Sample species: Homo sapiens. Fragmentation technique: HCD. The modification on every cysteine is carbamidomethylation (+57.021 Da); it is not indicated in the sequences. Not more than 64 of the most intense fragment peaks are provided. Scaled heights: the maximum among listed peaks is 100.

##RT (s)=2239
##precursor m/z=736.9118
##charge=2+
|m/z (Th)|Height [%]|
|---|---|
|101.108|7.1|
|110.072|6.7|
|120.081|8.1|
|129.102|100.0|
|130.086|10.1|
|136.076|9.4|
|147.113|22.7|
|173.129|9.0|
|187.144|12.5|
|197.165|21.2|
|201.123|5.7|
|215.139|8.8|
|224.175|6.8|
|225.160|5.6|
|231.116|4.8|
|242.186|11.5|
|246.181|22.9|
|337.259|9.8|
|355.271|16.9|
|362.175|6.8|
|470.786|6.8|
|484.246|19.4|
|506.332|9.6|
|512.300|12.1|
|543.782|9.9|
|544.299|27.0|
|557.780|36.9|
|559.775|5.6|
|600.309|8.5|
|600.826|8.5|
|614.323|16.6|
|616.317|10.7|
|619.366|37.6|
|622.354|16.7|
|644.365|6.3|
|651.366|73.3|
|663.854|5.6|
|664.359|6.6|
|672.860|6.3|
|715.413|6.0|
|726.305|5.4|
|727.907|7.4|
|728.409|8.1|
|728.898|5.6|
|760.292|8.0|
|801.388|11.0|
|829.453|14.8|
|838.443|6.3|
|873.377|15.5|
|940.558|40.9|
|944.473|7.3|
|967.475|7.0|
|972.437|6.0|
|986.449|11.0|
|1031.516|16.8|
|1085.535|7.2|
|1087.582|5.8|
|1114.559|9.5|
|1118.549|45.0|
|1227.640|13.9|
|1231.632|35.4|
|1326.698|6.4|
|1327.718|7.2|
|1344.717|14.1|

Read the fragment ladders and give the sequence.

Precursor m/z = 736.9118, charge = 2+, neutral mass = 1471.809 Da.

y ions in order from the C-terminus, measured from water plus a proton (19.018):
y1 147.113: +128.095 = K
y2 246.181: +99.068 = V
y4 506.332: +260.151 = a gap consistent with F + L/I
y? 829.453: +323.121 = a gap consistent with H + W
y? 944.473: +115.020 = D
y? 1031.516: +87.043 = S
y? 1118.549: +87.033 = S
y? 1231.632: +113.083 = L/I
y? 1344.717: +113.085 = L/I
Delta mass, final y ion to intact peptide (MH+): 128.10 = K

The b ladder begins at 1.007 (a proton) and is read from the N-terminus:
b2 242.186: +241.179 = a gap consistent with K + L/I
b3 355.271: +113.085 = L/I
b? 644.365: +289.094 = an unresolved gap
b? 838.443: +194.078 = a gap consistent with G + H
b? 967.475: +129.032 = E
b? 1114.559: +147.084 = F
b? 1227.640: +113.081 = L/I
b? 1326.698: +99.058 = V
Subtracting water and the last b ion from MH+: 128.11 = K

Together the steps give KLLSSD(194.078 Da)EFLVK, with each open stretch written as its mass. Any L could be I.

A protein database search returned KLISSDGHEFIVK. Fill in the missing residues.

194.078 Da is GH, whose residues add up to 194.080.
Peptide mass: 1471.803 Da (calculated).

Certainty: very strong, 99%
Marked peaks: 129.102 = y1-H2O | 1118.549 = y10 | 557.780 = b10++ | 1231.632 = y11 | 246.181 = y2 | 147.113 = y1 | 484.246 = b9++ | 355.271 = b3 | 1031.516 = y9 | 614.323 = b11++ | 829.453 = y7 | 1344.717 = y12 | 1227.640 = b11 | 242.186 = b2 | 616.317 = y11++ | 130.086 = y1-NH3 | 337.259 = b3-H2O | 506.332 = y4 | 1114.559 = b10 | 173.129 = int IS-CO | 728.409 = p-H2O++ iso1 | 120.081 = imm F | 727.907 = p-H2O++ | 944.473 = y8 | 101.108 = a1 | 967.475 = b9 | 224.175 = b2-H2O | 110.072 = imm H | 664.359 = b12++ iso1 | 1326.698 = b12 | 838.443 = b8 | 672.860 = y12++ | 644.365 = b6 | 201.123 = int IS | 225.160 = b2-NH3 | 559.775 = y10++ | 663.854 = b12++